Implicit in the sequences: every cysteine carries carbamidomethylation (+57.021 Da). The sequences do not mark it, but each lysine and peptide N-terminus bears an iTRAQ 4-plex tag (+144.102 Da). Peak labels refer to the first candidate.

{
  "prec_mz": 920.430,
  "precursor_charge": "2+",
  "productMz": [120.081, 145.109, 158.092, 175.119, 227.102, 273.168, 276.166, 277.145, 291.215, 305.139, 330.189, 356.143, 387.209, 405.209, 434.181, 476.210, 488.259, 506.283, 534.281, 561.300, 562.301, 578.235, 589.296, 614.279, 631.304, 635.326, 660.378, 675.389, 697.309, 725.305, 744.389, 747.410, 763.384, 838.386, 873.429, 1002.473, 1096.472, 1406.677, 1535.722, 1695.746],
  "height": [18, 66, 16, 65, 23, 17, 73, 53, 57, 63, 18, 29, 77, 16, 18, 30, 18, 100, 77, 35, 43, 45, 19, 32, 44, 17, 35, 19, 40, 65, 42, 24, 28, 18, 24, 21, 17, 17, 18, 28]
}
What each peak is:
y1 +R: 175.119
y2 +T: 276.166
y3 +E: 405.209
y5 +PE: 631.304
y6 +L: 744.389
y7 +E: 873.429
y8 +E: 1002.473
y12: 1406.677
y13 +E: 1535.722
b1 +C: 305.139
b2 +E: 434.181
b4 +SG: 578.235
b5 +F: 725.305
b6 +I: 838.386
b8 +EE: 1096.472
y1-NH3: 158.092
y5-NH3: 614.279
a1: 277.145
a5: 697.309
PE internal: 227.102
PEE internal: 356.143
F immonium: 120.081
whole tag: 145.109
Top hit: CESGFIEELPEETR, secure, 99%
Modified residues: only the fixed ones
Formula: C75[13C]3H122N19[15N]O29S
Theoretical neutral mass: 1838.8478 Da
Bonds covered: 11 of 13
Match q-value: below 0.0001
From protein: E3 ubiquitin-protein ligase RNF126 (Rnf126, Q91YL2)
Residues: 32-45

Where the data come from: The material is from Mus musculus. Protein digestion was performed with trypsin. Instrument = Q Exactive.